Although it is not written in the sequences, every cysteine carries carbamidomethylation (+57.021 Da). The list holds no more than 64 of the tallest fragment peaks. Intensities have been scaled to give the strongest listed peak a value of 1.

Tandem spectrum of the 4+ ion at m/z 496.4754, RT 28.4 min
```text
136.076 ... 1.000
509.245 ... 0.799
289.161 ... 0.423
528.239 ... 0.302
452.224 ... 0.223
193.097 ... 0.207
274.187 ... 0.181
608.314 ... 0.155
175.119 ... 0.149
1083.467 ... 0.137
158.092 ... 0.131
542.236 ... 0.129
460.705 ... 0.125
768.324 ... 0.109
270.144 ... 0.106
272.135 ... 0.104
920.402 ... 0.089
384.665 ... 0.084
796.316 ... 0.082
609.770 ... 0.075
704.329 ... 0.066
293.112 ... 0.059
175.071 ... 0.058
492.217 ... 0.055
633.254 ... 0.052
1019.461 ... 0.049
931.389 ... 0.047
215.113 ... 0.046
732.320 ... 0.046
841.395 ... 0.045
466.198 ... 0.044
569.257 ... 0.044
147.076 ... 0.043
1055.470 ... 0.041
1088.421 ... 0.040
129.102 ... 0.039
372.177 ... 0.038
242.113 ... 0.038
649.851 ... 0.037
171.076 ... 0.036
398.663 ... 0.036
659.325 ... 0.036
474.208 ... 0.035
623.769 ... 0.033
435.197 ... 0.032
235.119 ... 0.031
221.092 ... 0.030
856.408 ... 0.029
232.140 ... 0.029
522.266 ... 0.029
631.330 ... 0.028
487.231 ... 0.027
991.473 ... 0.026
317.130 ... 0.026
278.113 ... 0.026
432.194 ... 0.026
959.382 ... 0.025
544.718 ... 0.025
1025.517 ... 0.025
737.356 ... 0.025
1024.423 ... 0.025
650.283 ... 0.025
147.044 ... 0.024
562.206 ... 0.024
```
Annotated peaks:
y1 +R: 175.119
y2 +G: 232.140
y3 +G: 289.161
y4 +Y: 452.224
y5 +G: 509.245
y6 +V: 608.314
y7 +E: 737.356
b2 +SS: 175.071
b5 +LPH: 522.266
b6 +H: 659.325
b8^2 +M(ox)G: 432.194
b9 +G: 920.402
b9^2: 460.705
b10 +Y: 1083.467
b10^2: 542.236
b11^2 +Y: 623.769
b13^3 +EV: 492.217
y1-NH3: 158.092
y2-NH3: 215.113
y3-NH3: 272.135
y4-NH3: 435.197
b3-H2O: 270.144
b9-CH4SO: 856.408
b10-CH4SO: 1019.461
a2: 147.076
a6: 631.330
a10: 1055.470
int(GY-CO): 193.097
int(GY): 221.092
int(PH): 235.119
int(GGY): 278.113
int(YE): 293.112
int(PHH): 372.177
int(PHHM(ox)GG): 633.254
imm Y: 136.076
ID: SSLPHHM(ox)GGYYEVGYGGR 0.99
Mods: oxidation on M7 | Monoisotopic mass: 1981.8741 Da | Mass error: -0.8 ppm | Backbone bonds with an ion: 13 of 17 | Observed mass: 1981.872 Da

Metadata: Protein digestion was performed with trypsin. MS instrument: Orbitrap Fusion.